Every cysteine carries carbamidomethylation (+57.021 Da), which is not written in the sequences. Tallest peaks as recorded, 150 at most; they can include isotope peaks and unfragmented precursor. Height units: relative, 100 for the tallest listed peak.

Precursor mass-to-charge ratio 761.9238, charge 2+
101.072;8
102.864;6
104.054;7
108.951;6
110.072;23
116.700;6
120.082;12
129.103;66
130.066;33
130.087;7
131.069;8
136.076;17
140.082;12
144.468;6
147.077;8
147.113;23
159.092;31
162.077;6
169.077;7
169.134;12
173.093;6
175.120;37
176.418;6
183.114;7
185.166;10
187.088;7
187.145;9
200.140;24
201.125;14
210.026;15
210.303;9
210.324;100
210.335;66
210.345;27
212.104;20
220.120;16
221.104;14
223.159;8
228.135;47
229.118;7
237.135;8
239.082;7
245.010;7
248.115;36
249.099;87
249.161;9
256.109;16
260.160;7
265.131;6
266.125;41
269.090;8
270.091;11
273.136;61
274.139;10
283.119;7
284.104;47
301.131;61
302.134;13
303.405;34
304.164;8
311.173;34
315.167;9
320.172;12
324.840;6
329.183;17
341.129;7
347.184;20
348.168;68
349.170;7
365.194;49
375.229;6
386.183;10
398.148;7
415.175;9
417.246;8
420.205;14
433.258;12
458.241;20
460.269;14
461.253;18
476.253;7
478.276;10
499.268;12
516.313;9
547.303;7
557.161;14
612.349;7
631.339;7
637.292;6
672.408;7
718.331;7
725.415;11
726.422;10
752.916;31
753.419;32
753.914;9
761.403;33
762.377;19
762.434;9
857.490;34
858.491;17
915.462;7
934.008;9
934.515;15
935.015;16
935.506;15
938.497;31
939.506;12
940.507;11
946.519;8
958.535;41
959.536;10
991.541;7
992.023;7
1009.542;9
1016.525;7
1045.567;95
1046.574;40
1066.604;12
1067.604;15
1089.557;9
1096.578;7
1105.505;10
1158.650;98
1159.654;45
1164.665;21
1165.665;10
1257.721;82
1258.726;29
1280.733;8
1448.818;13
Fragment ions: y1 175.120; y2 304.164; y3 417.246; y4 516.313; y6 672.408; y8 857.490; y9 958.535; y10 1045.567; y11 1158.650; y12 1257.721; b2 266.125; b3 365.194; b4 478.276; b2-H2O 248.115; b2-NH3 249.099; b3-H2O 347.184; b3-NH3 348.168; b4-H2O 460.269; b4-NH3 461.253; b5-H2O 547.303; a1 101.072; precursor-H2O++ 752.916; immonium H 110.072; b3-NH3 isotope 349.170; precursor-H2O++ isotope 753.419; precursor-H2O++ 2nd isotope 753.914; y8 isotope 858.491; y9 isotope 959.536; y10 isotope 1046.574; y11 isotope 1159.654; y12 isotope 1258.726
Proposed sequence: QHVLSTGQGVVLER (very strong, 99%)
PTMs: none; Precursor error: +4.4 ppm; Bond coverage: 10 of 13; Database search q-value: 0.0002; Source protein: NADH dehydrogenase [ubiquinone] 1 alpha subcomplex subunit 10, mitochondrial (ND-42, P91929); Protein positions: 176-189; Observed mass: 1521.833 Da; Cleavage: one end was not made by the enzyme; Stretches of unproven order: Q1-H2, G7-Q8, G9-V10

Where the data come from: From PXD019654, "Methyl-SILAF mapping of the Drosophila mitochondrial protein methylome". Source organism: Drosophila melanogaster. Digested with trypsin. Dissociation method: HCD.